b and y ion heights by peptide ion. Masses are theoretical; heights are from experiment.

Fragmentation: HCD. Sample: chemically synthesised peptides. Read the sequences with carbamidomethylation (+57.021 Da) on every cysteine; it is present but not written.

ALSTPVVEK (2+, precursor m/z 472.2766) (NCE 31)
147.1128 = 7 <y1>
185.1284 = 39 <b2>
272.1605 = 4 <b3>
276.1554 = 11 <y2>
286.1761 = 10 <y5²⁺>
336.7000 = 1 <y6²⁺>
375.2238 = 24 <y3>
474.2922 = 4 <y4>
571.3450 = 70 <y5>
672.3926 = 16 <y6>
759.4247 = 100 <y7>
872.5088 = 3 <y8>

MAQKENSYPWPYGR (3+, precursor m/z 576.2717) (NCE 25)
203.0849 = 6 <b2>
246.6319 = 10 <y4²⁺>
331.1435 = 3 <b3>
388.1979 = 47 <y6²⁺>
395.1816 = 7 <b7²⁺>
476.7133 = 2 <b8²⁺>
492.2565 = 91 <y4>
525.2397 = 5 <b9²⁺>
618.2793 = 2 <b10²⁺>
678.3358 = 18 <y5>
762.8651 = 5 <y12²⁺>
775.3886 = 100 <y6>
789.3560 = 27 <b7>
798.3837 = 7 <y13²⁺>
952.4193 = 26 <b8>

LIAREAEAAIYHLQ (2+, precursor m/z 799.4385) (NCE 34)
147.0764 = 9 <y1>
227.1754 = 3 <b2>
260.1605 = 14 <y2>
298.2125 = 1 <b3>
392.2216 = 1 <b7²⁺>
397.2194 = 28 <y3>
427.7402 = 6 <b8²⁺>
454.3136 = 2 <b4>
463.2587 = 16 <b9²⁺>
519.8007 = 6 <b10²⁺>
560.2827 = 9 <y4>
583.3562 = 1 <b5>
601.3324 = 2 <b11²⁺>
654.3933 = 1 <b6>
669.8619 = 32 <b12²⁺>
673.3668 = 2 <y5>
686.3544 = 1 <y12²⁺>
726.4039 = 10 <b13²⁺>
742.8964 = 1 <y13²⁺>
744.4039 = 2 <y6>
783.4359 = 8 <b7>
815.4410 = 2 <y7>
854.4730 = 6 <b8>
925.5101 = 41 <b9>
944.4836 = 1 <y8>
1015.5208 = 1 <y9>
1038.5942 = 57 <b10>
1144.5634 = 1 <y10>
1201.6576 = 100 <b11>
1338.7164 = 7 <b12>
1371.7015 = 1 <y12>

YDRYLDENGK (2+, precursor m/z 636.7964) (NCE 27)
147.1128 = 34 <y1>
204.1343 = 58 <y2>
318.1772 = 38 <y3>
447.2198 = 68 <y4>
497.7513 = 88 <y8²⁺>
562.2467 = 22 <y5>
711.3461 = 23 <b5>
826.3730 = 100 <b6>
955.4156 = 55 <b7>
1069.4585 = 44 <b8>
1126.4800 = 41 <b9>

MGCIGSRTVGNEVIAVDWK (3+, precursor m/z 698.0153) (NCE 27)
147.1128 = 20 <y1>
189.0692 = 8 <b2>
333.1921 = 37 <y2>
349.0999 = 41 <b3>
448.2191 = 14 <y3>
547.2875 = 11 <y4>
618.3246 = 39 <y5>
631.7844 = 39 <b12²⁺>
665.8537 = 17 <y12²⁺>
681.3187 = 9 <b13²⁺>
731.4086 = 60 <y6>
773.3793 = 7 <b15²⁺>
815.9310 = 100 <y15²⁺>
822.9135 = 10 <b16²⁺>
872.4730 = 63 <y16²⁺>
952.4883 = 31 <y17²⁺>
962.4547 = 13 <b9>
980.9991 = 47 <y18²⁺>
1130.5841 = 14 <y10>

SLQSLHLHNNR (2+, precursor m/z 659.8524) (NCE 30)
175.1190 = 18 <y1>
201.1234 = 22 <b2>
329.1819 = 17 <b3>
395.7070 = 22 <y6²⁺>
403.2048 = 30 <y3>
416.2140 = 18 <b4>
452.2490 = 19 <y7²⁺>
495.7650 = 32 <y8²⁺>
540.2637 = 76 <y4>
559.7943 = 37 <y9²⁺>
616.3364 = 17 <y10²⁺>
653.3478 = 68 <y5>
666.3569 = 25 <b6>
779.4410 = 21 <b7>
790.4067 = 100 <y6>
903.4908 = 26 <y7>
990.5228 = 67 <y8>
1118.5814 = 29 <y9>

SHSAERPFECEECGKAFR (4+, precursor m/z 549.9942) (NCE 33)
175.1190 = 9 <y1>
225.0982 = 77 <b2>
261.1634 = 2 <y4²⁺>
289.6741 = 5 <y5²⁺>
312.1302 = 6 <b3>
322.1874 = 10 <y2>
334.6592 = 2 <b6²⁺>
369.6894 = 19 <y6²⁺>
383.1674 = 1 <b4>
393.2245 = 32 <y3>
434.2107 = 7 <y7²⁺>
456.7198 = 1 <b8²⁺>
498.7320 = 3 <y8²⁺>
510.5552 = 2 <y12³⁺>
512.2100 = 2 <b5>
521.2410 = 6 <b9²⁺>
521.3195 = 8 <y4>
562.5889 = 3 <y13³⁺>
578.3409 = 31 <y5>
578.7473 = 7 <y9²⁺>
601.2564 = 6 <b10²⁺>
602.2508 = 2 <b15³⁺>
605.6031 = 3 <y14³⁺>
629.2822 = 20 <y15³⁺>
643.2686 = 3 <y10²⁺>
658.2928 = 100 <y16³⁺>
665.7776 = 8 <b11²⁺>
668.3110 = 2 <b6>
703.9792 = 1 <y17³⁺>
716.8029 = 2 <y11²⁺>
730.2990 = 6 <b12²⁺>
738.3716 = 26 <y6>
765.3292 = 7 <y12²⁺>
843.3798 = 2 <y13²⁺>
867.4141 = 10 <y7>
907.9011 = 4 <y14²⁺>
912.4323 = 1 <b8>
943.4196 = 2 <y15²⁺>
996.4567 = 5 <y8>
1041.4749 = 1 <b9>
1156.4874 = 2 <y9>

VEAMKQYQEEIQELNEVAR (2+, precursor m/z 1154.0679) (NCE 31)
175.1190 = 17 <y1>
229.1183 = 30 <b2>
246.1561 = 15 <y2>
300.1554 = 100 <b3>
345.2245 = 16 <y3>
431.1959 = 20 <b4>
474.2671 = 9 <y4>
559.2908 = 11 <b5>
588.3100 = 22 <y5>
687.3494 = 50 <b6>
701.3940 = 24 <y6>
830.4366 = 23 <y7>
850.4128 = 17 <b7>
938.9736 = 23 <y15²⁺>
958.4952 = 40 <y8>
978.4713 = 10 <b8>
1004.4938 = 11 <y16²⁺>
1031.4935 = 6 <b17²⁺>
1040.0125 = 17 <y17²⁺>
1071.5793 = 33 <y9>
1104.5337 = 5 <y18²⁺>
1107.5139 = 5 <b9>
1200.6219 = 31 <y10>
1236.5565 = 7 <b10>
1329.6644 = 43 <y11>
1349.6406 = 6 <b11>
1457.7230 = 40 <y12>
1477.6991 = 3 <b12>
1620.7864 = 68 <y13>
1748.8450 = 41 <y14>
1876.9399 = 9 <y15>